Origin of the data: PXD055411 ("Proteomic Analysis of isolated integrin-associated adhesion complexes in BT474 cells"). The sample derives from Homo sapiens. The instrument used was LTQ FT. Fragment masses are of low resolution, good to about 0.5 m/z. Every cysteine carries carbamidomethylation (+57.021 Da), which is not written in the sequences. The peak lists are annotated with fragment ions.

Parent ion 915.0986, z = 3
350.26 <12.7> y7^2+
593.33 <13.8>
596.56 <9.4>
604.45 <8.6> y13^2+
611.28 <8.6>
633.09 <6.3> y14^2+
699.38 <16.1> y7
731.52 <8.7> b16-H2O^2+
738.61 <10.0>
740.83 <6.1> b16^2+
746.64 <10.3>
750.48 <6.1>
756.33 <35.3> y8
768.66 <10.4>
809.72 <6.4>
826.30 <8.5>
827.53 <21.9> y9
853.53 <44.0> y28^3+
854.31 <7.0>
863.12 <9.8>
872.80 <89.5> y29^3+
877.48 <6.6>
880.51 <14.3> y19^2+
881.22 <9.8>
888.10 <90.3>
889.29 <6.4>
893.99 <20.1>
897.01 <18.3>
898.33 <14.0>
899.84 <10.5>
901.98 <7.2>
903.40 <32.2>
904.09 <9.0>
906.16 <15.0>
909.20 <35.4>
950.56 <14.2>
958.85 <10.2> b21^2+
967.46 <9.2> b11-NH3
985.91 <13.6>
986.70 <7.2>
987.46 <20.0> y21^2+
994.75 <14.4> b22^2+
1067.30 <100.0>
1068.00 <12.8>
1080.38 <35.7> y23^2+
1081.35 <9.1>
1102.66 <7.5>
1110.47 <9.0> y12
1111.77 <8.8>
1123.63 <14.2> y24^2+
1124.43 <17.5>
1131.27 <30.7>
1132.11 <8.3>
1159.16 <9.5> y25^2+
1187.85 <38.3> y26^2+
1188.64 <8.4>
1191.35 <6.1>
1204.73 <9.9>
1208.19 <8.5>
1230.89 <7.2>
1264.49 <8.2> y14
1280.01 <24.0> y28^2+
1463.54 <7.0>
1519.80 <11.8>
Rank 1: QGPSGASGERGPPGPM[+15.9949]GPP[+15.9949]GLAGPPGESGR
Confidence in the match: 0.30
Also possible: QGPSGASGERGPP[+15.9949]GPMGPP[+15.9949]GLAGPPGESGR, 0.25; QGPSGASGERGP[+15.9949]PGPMGPP[+15.9949]GLAGPPGESGR, 0.15; QGPSGASGERGPPGP[+15.9949]MGPP[+15.9949]GLAGPPGESGR, 0.10; something else, 0.20
These differ only in where the modification sits.